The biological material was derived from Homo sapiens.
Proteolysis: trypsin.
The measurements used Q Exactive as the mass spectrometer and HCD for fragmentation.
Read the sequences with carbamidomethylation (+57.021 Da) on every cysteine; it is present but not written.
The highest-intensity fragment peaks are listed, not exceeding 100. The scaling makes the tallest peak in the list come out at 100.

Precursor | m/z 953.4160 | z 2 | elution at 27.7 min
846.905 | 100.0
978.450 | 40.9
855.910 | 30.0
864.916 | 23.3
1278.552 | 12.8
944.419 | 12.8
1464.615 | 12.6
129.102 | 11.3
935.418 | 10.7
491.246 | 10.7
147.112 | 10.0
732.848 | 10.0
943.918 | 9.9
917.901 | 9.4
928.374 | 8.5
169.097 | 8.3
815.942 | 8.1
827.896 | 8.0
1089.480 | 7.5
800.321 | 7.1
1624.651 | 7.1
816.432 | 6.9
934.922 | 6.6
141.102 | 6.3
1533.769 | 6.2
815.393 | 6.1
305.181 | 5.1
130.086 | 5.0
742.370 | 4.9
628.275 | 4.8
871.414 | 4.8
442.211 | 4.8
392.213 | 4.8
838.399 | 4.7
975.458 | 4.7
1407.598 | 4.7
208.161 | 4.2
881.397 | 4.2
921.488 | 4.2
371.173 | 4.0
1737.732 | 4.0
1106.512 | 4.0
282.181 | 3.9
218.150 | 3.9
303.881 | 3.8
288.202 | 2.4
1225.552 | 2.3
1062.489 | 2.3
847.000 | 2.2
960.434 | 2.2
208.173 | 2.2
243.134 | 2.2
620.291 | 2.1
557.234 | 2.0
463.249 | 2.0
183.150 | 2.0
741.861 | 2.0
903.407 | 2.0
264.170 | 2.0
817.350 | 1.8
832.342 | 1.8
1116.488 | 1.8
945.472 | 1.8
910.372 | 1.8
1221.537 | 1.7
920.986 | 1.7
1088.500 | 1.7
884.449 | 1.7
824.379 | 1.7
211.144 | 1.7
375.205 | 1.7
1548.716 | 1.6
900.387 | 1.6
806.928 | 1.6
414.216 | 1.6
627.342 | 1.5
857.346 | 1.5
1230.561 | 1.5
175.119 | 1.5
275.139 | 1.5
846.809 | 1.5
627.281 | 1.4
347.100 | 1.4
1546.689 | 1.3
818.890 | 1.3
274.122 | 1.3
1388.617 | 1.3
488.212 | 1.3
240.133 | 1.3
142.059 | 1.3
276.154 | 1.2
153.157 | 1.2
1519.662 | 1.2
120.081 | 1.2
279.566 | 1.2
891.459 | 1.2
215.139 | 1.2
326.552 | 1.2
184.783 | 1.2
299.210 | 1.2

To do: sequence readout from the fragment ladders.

A neutral mass of 1904.817 Da follows from the precursor at m/z 953.4160 with charge 2+.

y ladder (C-terminus first), start = water + proton (19.018):
y1 147.112: +128.094 = K
y2 276.154: +129.042 = E
y4 491.246: +215.092 = a gap that fits N + T, or Q + S (order open)
y5 620.291: +129.045 = E
y7 824.379: +204.088 = a gap that fits F + G (order open)
y8 881.397: +57.018 = G
y9 978.450: +97.053 = P
y10 1106.512: +128.062 = Q
y11 1221.537: +115.025 = D
y12 1278.552: +57.015 = G
y13 1407.598: +129.046 = E
y14 1464.615: +57.017 = G
y15 1624.651: +160.036 = C(+57.02)
y16 1737.732: +113.081 = L/I
From: last y ion; to: whole peptide (MH+); difference: 168.09 = a gap that fits A + P (order open)

In the b series, reading runs from the N-terminus and begins at a proton (1.007):
b2 169.097: +168.090 = a gap that fits A + P (order open)
b3 282.181: +113.084 = L/I
b4 442.211: +160.030 = C(+57.02)
b 628.275: +186.064 = a gap that fits W, or A + D, or E + G (order open)
b 800.321: +172.046 = a gap that fits D + G (order open)
b 928.374: +128.053 = Q

That gives [168.090 Da]LCGEGDQPG[204.088 Da]E[215.092 Da]EK; these steps do not settle the rest. Any L could be I.

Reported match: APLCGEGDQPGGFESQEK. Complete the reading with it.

The gap of 168.090 is AP, calculated 168.090.
The gap of 204.088 is GF, calculated 204.090.
The gap of 215.092 is SQ, calculated 215.091.
Total: 1904.821 Da calculated, 1904.817 Da from the precursor.

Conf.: 0.99
Interpreted peaks: 147.112 is y1+, 276.154 is y2+, 491.246 is y4+, 620.291 is y5+, 824.379 is y7+, 881.397 is y8+, 978.450 is y9+, 1106.512 is y10+, 1221.537 is y11+, 1278.552 is y12+, 1407.598 is y13+, 1464.615 is y14+, 1624.651 is y15+, 1737.732 is y16+, 917.901 is y17++, 169.097 is b2+, 282.181 is b3+, 442.211 is b4+, 628.275 is b6+, 800.321 is b8+, 928.374 is b9+, 129.102 is y1-H2O+, 130.086 is y1-NH3+, 960.434 is y9-H2O+, 1088.500 is y10-H2O+, 1089.480 is y10-NH3+, 264.170 is b3-H2O+, 910.372 is b9-H2O+, 141.102 is a2+, 414.216 is a4+, 900.387 is a9+, 944.419 is prec-H2O++, 347.100 is CGE internal, 371.173 is PLC internal, 488.212 is PGGFE internal, 557.234 is PLCGE internal, 120.081 is immonium F